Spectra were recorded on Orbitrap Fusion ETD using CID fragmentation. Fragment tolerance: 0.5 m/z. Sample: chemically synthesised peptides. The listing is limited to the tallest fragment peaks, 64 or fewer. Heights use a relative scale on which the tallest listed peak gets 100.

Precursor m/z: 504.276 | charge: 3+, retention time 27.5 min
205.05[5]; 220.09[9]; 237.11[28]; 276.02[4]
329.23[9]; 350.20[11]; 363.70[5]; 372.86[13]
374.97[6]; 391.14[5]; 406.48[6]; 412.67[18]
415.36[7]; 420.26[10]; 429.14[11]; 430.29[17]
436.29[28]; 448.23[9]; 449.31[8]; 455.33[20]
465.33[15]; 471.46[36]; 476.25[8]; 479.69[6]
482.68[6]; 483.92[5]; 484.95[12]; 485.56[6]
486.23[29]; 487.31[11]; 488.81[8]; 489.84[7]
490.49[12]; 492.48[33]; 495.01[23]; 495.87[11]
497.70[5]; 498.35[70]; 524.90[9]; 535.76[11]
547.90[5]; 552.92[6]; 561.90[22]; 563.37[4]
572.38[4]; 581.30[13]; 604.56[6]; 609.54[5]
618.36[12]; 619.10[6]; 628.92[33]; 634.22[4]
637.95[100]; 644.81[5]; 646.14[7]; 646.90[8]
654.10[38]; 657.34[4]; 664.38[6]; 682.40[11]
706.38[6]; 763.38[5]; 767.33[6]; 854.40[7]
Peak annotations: 205.05 = y2, 276.02 = y3, 767.33 = y8, 854.40 = y9, 524.90 = y11++, 581.30 = y12++, 637.95 = y13++, 706.38 = y14++, 471.46 = y14+++, 237.11 = b2, 350.20 = b3, 657.34 = b6, 372.86 = b7++, 429.14 = b8++, 561.90 = b11++, 618.36 = b12++, 412.67 = b12+++, 654.10 = b13++, 682.40 = b14++, 628.92 = y13-H2O++, 420.26 = b8-H2O++, 329.23 = b6++ or b10+++, 498.35 = parent-H2O+++
What it could be: {"VHLIGHSLGAHLAGE": 0.99}
Calculated mass: 1509.8052 Da; Matched intensity: 55%; Specificity: one end was not made by the enzyme